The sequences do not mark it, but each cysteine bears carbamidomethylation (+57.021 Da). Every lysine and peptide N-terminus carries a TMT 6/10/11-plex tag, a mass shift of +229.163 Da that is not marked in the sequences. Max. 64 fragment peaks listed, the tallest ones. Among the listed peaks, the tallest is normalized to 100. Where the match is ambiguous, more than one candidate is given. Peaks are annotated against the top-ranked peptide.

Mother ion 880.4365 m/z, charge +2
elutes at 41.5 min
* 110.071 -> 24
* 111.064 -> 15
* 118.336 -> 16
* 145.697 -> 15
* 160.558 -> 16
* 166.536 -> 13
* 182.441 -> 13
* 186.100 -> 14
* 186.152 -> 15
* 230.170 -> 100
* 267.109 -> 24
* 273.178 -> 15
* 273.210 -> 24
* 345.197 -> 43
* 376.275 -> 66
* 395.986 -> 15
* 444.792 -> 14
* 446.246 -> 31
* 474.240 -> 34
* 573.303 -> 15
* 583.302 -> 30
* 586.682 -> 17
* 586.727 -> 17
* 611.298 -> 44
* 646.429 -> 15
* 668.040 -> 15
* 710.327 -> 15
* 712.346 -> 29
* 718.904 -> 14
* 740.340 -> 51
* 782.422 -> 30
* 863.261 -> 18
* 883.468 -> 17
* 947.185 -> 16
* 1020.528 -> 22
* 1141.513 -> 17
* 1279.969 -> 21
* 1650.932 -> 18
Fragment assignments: 376.275: y_1 +K; 782.422: y_4 +YQD; 883.468: y_5 +T; 1020.528: y_6 +H; 345.197: b_1 +D; 474.240: b_2 +E; 611.298: b_3 +H; 740.340: b_4 +E; 1141.513: b_7 +HTY; 446.246: a_2; 583.302: a_3; 712.346: a_4; 267.109: EH internal; 110.071: H immonium; 230.170: tag ion
Suggested sequence: DEHEHTYQDK, very strong, 99%
Mods: only the fixed ones; Chemical formula: C70[13C]8H116N18[15N]2O26; Precursor error: +0.3 ppm; Bonds covered: 8 of 9; Protein match: Transmembrane 9 superfamily member 3 (TM9SF3, Q9HD45); Location: 29-38; Residues whose order the peaks leave open: Q8-D9

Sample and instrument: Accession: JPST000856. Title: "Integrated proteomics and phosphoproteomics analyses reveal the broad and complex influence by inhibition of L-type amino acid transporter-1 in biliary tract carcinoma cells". Sampled organism(s): Homo sapiens. Recorded for this sample: strain: KKU-055; material: biliary tract cancer cells; extract: whole proteome. Digestion protease: trypsin. Instrument | Q Exactive.